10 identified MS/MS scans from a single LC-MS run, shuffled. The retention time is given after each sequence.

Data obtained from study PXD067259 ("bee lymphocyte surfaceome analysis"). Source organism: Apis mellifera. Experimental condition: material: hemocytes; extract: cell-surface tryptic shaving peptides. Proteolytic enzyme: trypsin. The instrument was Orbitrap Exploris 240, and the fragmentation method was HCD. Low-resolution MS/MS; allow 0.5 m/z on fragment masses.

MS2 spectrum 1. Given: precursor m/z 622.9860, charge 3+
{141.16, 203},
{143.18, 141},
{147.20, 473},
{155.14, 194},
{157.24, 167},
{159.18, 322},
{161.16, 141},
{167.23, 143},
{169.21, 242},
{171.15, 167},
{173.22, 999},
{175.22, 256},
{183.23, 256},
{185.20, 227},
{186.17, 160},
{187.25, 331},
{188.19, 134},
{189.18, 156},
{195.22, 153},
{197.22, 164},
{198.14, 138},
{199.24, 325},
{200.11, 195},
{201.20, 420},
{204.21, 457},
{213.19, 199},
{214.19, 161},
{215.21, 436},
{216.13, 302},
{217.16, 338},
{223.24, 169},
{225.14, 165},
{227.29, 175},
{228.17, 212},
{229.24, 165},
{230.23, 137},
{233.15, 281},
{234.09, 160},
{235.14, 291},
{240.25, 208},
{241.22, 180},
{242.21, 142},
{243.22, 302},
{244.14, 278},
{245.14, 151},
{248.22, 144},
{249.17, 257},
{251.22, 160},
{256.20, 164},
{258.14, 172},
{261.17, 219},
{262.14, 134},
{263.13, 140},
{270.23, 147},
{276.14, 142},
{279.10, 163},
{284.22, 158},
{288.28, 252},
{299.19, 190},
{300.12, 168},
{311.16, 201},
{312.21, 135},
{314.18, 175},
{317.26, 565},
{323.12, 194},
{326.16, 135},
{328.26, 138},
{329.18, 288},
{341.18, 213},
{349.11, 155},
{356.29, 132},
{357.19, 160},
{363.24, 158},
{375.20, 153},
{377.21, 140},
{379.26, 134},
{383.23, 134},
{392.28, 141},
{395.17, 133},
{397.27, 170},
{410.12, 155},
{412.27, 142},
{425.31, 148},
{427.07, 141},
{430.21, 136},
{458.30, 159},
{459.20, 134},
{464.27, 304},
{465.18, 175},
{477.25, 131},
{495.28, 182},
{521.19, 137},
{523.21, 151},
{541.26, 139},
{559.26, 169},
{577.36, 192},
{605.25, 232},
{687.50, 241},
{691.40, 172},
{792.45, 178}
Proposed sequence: TSQLEATDASATNIFLGK
Assignment confidence: 99%
Interpreted peaks: [(317.26, "y3"), (147.20, "y1"), (204.21, "y2"), (159.18, "y3^2+ or b3^2+"), (464.27, "y4"), (577.36, "y5"), (299.19, "b3-H2O or y3-H2O"), (792.45, "y7"), (691.40, "y6"), (559.26, "b5"), (171.15, "b2-H2O"), (189.18, "b2"), (412.27, "b4-H2O"), (161.16, "a2"), (430.21, "b4")]
Elution time: 37.3 minutes

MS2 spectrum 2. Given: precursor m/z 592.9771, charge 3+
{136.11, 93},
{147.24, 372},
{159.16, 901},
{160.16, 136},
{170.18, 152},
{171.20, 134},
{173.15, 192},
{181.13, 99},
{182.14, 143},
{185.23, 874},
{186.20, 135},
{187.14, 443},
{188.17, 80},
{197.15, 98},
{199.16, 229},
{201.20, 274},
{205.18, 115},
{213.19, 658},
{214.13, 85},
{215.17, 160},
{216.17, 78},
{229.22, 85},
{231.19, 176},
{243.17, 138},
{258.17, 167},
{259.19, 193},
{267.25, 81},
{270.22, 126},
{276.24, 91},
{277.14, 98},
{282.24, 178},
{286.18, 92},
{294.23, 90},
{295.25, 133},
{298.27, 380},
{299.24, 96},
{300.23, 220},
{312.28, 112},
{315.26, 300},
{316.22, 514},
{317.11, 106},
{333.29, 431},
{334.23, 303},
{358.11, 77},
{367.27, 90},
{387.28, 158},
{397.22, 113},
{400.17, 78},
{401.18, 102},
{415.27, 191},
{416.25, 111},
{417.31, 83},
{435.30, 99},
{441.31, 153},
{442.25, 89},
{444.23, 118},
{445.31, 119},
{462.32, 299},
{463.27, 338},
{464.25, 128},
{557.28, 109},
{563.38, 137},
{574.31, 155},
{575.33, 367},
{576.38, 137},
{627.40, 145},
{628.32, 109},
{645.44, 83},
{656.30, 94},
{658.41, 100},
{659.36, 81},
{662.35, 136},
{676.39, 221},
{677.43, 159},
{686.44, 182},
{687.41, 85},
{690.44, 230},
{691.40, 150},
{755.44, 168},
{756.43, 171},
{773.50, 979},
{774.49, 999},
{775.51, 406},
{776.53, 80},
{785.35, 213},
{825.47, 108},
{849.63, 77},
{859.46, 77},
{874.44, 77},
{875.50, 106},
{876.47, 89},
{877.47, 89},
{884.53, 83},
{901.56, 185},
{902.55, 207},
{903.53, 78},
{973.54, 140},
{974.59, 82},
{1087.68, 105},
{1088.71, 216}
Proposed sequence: KFGEEVWKPTLEGEK
Assignment confidence: 99%
Interpreted peaks: [(773.50, "y7"), (159.16, "imm W"), (316.22, "b3-NH3 or y3-NH3"), (333.29, "y3 or b3"), (147.24, "y1"), (575.33, "y5"), (315.26, "b3-H2O or y3-H2O"), (462.32, "y4 or b4"), (690.44, "b6"), (676.39, "y6"), (259.19, "b2-NH3 or y2-NH3"), (901.56, "y8"), (387.28, "y7^2+"), (574.31, "b5-NH3"), (576.38, "y5 iso1"), (563.38, "a5"), (445.31, "b4-NH3 or y4-NH3"), (1087.68, "y9"), (276.24, "y2 or b2"), (859.46, "b7-NH3")]
Elution time: 26.1 minutes

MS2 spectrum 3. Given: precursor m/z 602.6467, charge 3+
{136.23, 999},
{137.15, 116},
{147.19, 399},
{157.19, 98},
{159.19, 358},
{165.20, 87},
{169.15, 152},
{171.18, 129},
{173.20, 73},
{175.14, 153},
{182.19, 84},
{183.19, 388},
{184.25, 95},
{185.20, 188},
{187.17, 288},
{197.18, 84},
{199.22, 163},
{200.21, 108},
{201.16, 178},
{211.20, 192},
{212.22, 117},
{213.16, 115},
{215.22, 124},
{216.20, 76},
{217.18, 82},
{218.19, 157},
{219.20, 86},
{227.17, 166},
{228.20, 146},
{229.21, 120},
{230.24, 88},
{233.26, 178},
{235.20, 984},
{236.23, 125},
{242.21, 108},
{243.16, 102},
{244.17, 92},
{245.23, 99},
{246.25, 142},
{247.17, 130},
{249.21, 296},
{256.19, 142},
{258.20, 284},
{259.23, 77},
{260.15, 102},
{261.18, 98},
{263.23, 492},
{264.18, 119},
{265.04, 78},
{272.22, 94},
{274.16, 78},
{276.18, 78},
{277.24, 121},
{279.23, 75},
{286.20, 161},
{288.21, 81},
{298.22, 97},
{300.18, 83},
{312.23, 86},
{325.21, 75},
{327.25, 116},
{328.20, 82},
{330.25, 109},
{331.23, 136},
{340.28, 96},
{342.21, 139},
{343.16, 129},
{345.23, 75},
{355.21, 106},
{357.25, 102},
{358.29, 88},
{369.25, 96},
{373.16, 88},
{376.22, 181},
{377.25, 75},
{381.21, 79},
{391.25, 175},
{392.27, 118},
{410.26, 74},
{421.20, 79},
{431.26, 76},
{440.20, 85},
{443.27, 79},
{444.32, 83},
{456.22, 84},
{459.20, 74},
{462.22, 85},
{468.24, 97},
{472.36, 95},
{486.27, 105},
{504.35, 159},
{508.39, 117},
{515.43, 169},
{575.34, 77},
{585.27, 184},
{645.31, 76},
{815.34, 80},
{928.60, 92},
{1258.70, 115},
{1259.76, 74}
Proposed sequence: YVVWSSDMSHVALLAK
Assignment confidence: 99%
Interpreted peaks: [(136.23, "imm Y"), (235.20, "a2"), (263.23, "b2"), (147.19, "y1"), (159.19, "imm W"), (201.16, "y2-NH3"), (515.43, "y5"), (218.19, "y2"), (331.23, "y3"), (1258.70, "y12"), (245.23, "b2-H2O"), (444.32, "y4"), (1259.76, "y12 iso1")]
Elution time: 43.4 minutes

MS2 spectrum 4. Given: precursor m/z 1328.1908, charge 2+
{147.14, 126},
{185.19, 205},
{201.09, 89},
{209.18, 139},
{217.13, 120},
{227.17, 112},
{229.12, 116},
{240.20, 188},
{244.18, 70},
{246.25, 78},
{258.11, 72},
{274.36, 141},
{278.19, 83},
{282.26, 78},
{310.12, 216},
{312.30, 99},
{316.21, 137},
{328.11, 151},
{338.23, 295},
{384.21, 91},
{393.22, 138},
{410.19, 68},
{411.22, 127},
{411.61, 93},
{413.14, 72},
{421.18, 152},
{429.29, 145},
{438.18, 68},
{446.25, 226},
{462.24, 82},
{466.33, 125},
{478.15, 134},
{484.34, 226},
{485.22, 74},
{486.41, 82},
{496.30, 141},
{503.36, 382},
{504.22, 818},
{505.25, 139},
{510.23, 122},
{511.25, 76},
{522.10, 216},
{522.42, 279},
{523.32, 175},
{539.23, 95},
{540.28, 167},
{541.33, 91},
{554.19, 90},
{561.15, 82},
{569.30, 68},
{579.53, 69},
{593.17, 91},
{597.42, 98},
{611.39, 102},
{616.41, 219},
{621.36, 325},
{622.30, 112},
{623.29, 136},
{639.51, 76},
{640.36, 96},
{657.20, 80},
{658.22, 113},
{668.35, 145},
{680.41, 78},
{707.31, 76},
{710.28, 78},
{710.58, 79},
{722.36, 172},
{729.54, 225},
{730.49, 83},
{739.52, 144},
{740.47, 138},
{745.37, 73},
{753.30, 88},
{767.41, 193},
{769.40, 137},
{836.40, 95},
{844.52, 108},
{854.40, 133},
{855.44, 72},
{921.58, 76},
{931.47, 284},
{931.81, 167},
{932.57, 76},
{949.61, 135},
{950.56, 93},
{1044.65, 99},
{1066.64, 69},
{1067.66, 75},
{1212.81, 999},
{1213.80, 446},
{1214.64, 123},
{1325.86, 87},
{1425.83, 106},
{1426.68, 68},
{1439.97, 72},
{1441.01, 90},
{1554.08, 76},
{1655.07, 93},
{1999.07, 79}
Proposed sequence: EPETTVTDQTNNLPAISDLLGSLVK
Assignment confidence: 99%
Interpreted peaks: [(1212.81, "y12"), (1213.80, "y12 iso1"), (503.36, "y5"), (338.23, "b3-H2O"), (931.47, "y9"), (446.25, "y4"), (729.54, "y7"), (616.41, "y6"), (540.28, "b5-H2O"), (328.11, "a3"), (429.29, "a4 or y4-NH3"), (209.18, "b2-H2O"), (949.61, "y18^2+"), (147.14, "y1"), (229.12, "y2-NH3"), (227.17, "b2"), (844.52, "y8"), (1425.83, "b13-H2O"), (1044.65, "y10"), (1655.07, "y16"), (1325.86, "y13"), (486.41, "y5-NH3"), (657.20, "b6"), (1999.07, "y19"), (246.25, "y2"), (1554.08, "y15"), (639.51, "b6-H2O"), (1439.97, "y14")]
Elution time: 50.6 minutes

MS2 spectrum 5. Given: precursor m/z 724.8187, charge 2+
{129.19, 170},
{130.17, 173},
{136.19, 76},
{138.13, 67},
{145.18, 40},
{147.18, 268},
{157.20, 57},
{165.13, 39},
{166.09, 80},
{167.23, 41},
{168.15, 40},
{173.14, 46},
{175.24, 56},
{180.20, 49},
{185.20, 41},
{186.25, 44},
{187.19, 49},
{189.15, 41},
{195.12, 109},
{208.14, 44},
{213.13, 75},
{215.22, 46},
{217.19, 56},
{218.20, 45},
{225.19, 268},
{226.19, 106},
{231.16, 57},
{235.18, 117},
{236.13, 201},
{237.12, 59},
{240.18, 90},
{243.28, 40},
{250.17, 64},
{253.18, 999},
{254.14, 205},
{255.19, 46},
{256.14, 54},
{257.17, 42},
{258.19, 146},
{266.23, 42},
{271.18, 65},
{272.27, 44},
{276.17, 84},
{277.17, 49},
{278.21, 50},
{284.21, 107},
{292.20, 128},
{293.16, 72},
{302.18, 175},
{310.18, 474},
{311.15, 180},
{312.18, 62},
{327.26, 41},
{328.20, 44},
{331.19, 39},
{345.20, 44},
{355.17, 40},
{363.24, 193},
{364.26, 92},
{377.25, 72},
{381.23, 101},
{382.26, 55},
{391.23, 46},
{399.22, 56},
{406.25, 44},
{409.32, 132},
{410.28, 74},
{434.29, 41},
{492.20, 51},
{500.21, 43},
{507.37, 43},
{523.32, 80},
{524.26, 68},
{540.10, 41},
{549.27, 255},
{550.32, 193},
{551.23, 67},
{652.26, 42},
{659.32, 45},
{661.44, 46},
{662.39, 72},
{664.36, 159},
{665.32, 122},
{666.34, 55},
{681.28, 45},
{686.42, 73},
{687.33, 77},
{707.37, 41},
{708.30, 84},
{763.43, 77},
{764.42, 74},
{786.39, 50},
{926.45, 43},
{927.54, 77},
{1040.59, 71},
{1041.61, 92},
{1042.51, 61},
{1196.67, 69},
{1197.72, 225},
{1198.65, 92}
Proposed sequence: DHGVNYVDGESEK
Assignment confidence: 99%
Interpreted peaks: [(253.18, "b2"), (310.18, "b3"), (147.18, "y1"), (225.19, "a2"), (549.27, "y5"), (236.13, "b2-NH3"), (363.24, "y3"), (130.17, "y1-NH3"), (129.19, "y1-H2O"), (664.36, "y6"), (258.19, "y2-H2O"), (409.32, "b4"), (292.20, "b3-H2O"), (235.18, "b2-H2O"), (381.23, "a4"), (276.17, "y2"), (523.32, "b5"), (763.43, "y7"), (136.19, "imm Y"), (686.42, "b6"), (1040.59, "y9"), (1196.67, "y11"), (492.20, "y4"), (391.23, "b4-H2O"), (345.20, "y3-H2O"), (926.45, "y8")]
Elution time: 9.6 minutes

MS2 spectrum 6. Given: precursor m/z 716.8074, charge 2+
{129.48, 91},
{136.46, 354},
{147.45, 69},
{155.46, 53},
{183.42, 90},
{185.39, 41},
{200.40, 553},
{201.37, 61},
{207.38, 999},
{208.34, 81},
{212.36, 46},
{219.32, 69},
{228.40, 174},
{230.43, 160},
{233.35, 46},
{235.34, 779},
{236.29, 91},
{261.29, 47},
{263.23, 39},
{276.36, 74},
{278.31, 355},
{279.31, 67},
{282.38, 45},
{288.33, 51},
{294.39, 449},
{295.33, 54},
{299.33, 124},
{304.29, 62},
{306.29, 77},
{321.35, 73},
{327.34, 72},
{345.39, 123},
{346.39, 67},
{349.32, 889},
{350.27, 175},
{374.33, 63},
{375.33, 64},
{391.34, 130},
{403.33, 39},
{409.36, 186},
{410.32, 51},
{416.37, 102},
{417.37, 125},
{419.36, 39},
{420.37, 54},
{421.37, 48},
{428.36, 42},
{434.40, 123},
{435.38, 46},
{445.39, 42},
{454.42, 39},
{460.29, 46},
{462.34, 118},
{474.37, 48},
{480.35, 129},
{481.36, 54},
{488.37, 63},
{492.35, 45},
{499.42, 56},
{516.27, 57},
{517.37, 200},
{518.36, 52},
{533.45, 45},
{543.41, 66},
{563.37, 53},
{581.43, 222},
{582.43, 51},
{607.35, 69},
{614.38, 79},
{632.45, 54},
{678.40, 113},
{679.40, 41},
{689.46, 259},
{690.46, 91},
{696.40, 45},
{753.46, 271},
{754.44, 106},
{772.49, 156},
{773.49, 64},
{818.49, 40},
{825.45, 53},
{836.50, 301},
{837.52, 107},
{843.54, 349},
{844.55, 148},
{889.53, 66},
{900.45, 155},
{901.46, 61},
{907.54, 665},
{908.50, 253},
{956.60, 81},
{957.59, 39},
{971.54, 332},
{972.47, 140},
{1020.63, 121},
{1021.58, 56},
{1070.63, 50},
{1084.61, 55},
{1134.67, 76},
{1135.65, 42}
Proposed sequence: AYNIAM[Oxidation]GDTADM[Oxidation]K
Assignment confidence: 99%
Interpreted peaks: [(207.38, "a2"), (349.32, "b3"), (235.34, "b2"), (294.39, "y2"), (971.54, "y9"), (753.46, "y7"), (581.43, "y5"), (409.36, "y3"), (350.27, "b3 iso1"), (900.45, "y8"), (972.47, "y9 iso1"), (391.34, "y3-H2O"), (480.35, "y4"), (434.40, "a4"), (462.34, "b4"), (678.40, "y6-H2O"), (754.44, "y7 iso1"), (276.36, "y2-H2O"), (321.35, "a3"), (901.46, "y8 iso1"), (1084.61, "y10"), (481.36, "y4 iso1"), (563.37, "y5-H2O"), (410.32, "y3 iso1"), (582.43, "y5 iso1"), (696.40, "y6"), (533.45, "b5"), (445.39, "b4-NH3")]
Elution time: 11.2 minutes

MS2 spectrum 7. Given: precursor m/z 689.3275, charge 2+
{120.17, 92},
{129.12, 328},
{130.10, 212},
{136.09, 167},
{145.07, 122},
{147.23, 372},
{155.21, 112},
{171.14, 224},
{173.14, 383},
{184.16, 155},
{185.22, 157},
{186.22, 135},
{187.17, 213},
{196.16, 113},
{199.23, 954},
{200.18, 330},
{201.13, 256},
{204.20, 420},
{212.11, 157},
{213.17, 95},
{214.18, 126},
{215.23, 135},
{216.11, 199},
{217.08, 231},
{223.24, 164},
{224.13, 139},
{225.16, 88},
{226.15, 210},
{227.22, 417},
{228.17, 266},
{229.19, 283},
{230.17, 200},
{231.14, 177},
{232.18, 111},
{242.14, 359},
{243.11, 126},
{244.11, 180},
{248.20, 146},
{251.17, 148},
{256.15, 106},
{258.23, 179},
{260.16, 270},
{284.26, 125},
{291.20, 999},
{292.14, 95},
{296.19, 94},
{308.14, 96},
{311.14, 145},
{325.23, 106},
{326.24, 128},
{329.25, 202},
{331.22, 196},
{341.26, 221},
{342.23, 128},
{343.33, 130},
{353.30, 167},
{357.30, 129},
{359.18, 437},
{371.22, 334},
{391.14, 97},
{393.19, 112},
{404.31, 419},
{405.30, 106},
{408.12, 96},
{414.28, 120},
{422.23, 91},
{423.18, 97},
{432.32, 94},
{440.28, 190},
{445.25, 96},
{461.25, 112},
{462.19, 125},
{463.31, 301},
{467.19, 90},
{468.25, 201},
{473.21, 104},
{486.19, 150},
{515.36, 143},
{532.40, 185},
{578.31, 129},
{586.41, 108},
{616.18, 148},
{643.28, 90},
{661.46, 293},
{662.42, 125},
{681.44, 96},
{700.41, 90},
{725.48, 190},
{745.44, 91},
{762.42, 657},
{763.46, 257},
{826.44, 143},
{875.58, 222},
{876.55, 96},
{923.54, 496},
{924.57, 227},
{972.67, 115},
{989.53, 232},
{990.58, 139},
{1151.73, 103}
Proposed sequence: DGSENLTEQISGK
Assignment confidence: 99%
Interpreted peaks: [(291.20, "y3"), (762.42, "y7"), (204.20, "y2"), (404.31, "y4"), (173.14, "b2"), (147.23, "y1"), (242.14, "b3-H2O"), (371.22, "b4-H2O"), (129.12, "y1-H2O"), (661.46, "y6"), (260.16, "b3"), (763.46, "y7 iso1"), (989.53, "y9"), (875.58, "y8"), (187.17, "y2-NH3"), (331.22, "y6^2+"), (532.40, "y5"), (486.19, "b5-NH3"), (515.36, "y5-NH3"), (990.58, "y9 iso1"), (662.42, "y6 iso1"), (145.07, "a2"), (405.30, "y4 iso1"), (876.55, "y8 iso1"), (745.44, "y7-NH3")]
Elution time: 16.6 minutes

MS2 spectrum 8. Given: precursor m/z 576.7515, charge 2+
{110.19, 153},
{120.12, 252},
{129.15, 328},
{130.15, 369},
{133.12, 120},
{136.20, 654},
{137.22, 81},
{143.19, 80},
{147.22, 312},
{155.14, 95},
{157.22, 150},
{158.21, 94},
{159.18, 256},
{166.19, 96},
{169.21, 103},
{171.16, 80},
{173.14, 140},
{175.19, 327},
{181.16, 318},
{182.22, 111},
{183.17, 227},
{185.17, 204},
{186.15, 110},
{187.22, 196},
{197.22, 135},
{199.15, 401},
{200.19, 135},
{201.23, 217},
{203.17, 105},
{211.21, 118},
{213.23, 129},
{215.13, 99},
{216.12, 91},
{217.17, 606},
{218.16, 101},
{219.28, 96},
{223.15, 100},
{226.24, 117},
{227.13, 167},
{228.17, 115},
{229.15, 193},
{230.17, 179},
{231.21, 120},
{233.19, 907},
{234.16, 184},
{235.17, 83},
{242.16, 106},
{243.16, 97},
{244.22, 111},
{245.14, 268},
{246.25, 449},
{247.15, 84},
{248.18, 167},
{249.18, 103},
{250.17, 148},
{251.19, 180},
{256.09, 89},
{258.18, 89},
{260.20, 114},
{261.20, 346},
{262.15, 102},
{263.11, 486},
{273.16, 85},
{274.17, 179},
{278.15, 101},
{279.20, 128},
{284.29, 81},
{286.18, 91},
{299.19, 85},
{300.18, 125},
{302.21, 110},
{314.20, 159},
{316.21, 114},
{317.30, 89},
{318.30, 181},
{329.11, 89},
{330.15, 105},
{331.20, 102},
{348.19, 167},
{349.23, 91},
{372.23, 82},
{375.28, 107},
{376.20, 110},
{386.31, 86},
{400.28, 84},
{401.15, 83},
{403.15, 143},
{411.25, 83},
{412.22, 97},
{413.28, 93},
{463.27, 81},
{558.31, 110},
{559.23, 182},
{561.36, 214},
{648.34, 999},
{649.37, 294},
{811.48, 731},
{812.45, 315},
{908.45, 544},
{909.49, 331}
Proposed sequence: DEPYSWEAR
Assignment confidence: 99%
Interpreted peaks: [(648.34, "y5"), (811.48, "y6"), (136.20, "imm Y"), (217.17, "a2"), (908.45, "y7"), (246.25, "y2"), (909.49, "y7 iso1"), (175.19, "y1"), (812.45, "y6 iso1"), (649.37, "y5 iso1"), (245.14, "b2"), (159.18, "imm W"), (561.36, "y4"), (229.15, "y2-NH3"), (227.13, "b2-H2O"), (314.20, "a3"), (157.22, "y1-H2O"), (375.28, "y3")]
Elution time: 17.1 minutes

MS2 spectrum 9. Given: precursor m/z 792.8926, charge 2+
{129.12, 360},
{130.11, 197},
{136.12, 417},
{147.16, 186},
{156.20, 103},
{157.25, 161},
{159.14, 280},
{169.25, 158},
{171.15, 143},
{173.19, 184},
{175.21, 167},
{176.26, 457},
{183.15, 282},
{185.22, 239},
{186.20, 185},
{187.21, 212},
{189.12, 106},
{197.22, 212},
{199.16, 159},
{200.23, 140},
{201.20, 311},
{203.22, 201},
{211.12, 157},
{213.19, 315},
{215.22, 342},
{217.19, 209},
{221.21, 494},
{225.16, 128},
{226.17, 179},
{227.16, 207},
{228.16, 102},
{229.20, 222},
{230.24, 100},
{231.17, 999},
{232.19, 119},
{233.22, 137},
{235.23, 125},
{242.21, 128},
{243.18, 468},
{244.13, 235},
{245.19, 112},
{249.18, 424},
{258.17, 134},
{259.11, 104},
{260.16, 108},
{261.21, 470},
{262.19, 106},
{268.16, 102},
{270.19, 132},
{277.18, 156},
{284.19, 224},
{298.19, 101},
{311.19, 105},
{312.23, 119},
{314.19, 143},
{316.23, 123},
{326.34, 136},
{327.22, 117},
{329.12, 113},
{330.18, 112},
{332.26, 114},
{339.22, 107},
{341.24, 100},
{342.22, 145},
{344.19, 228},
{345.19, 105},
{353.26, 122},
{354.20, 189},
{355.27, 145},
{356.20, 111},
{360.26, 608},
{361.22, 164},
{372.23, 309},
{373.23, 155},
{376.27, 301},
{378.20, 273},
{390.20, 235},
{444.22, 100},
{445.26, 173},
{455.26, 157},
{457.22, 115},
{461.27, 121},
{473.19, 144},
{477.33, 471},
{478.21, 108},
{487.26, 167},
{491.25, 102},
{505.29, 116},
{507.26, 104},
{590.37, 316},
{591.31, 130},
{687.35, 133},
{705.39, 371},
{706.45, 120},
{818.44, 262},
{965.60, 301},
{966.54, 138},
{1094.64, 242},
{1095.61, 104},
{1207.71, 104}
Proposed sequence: FTELEFLDLSENK
Assignment confidence: 99%
Interpreted peaks: [(231.17, "b2-H2O"), (360.26, "b3-H2O"), (221.21, "a2"), (477.33, "y4"), (261.21, "y2"), (243.18, "y2-H2O"), (249.18, "b2"), (705.39, "y6"), (129.12, "y1-H2O"), (590.37, "y5"), (372.23, "y3-H2O"), (965.60, "y8"), (378.20, "b3"), (818.44, "y7"), (1094.64, "y9"), (390.20, "y3"), (147.16, "y1"), (361.22, "b3-H2O iso1"), (473.19, "b4-H2O"), (966.54, "y8 iso1"), (687.35, "y6-H2O"), (591.31, "y5 iso1"), (353.26, "y6^2+"), (706.45, "y6 iso1"), (478.21, "y4 iso1"), (1207.71, "y10"), (1095.61, "y9 iso1"), (491.25, "b4")]
Elution time: 46.6 minutes

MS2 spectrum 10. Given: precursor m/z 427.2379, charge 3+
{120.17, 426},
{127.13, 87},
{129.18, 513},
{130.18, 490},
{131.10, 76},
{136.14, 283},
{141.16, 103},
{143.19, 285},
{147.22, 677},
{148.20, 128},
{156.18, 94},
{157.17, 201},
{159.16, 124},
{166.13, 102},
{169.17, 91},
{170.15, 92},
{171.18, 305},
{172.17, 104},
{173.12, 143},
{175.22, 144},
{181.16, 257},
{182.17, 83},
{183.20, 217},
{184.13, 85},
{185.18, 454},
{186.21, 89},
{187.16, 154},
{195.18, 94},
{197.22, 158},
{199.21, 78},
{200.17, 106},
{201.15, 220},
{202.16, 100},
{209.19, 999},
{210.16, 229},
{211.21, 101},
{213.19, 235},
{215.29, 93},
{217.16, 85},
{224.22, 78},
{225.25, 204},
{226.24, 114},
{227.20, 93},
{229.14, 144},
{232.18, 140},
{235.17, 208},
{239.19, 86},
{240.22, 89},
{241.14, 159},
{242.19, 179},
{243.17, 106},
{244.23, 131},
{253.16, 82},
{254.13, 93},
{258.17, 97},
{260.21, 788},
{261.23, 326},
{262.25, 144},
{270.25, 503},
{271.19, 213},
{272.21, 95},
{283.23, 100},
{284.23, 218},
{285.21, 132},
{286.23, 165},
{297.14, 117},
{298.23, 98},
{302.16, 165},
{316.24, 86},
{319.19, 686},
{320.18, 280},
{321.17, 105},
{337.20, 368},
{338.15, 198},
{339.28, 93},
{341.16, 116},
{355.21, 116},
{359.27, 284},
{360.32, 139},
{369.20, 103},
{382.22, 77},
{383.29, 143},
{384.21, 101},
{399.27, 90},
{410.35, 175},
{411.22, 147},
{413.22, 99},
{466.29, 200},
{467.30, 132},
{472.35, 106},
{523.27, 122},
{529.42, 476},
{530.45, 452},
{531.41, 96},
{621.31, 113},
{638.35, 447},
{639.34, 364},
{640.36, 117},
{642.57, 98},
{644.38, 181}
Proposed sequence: HAQEGDLGLVLK
Assignment confidence: 99%
Interpreted peaks: [(209.19, "b2"), (260.21, "y2"), (147.22, "y1"), (129.18, "y1-H2O"), (529.42, "y5"), (638.35, "b6"), (337.20, "b3"), (359.27, "y3"), (181.16, "a2"), (466.29, "b4"), (523.27, "b5"), (472.35, "y4"), (642.57, "y6")]
Elution time: 24.2 minutes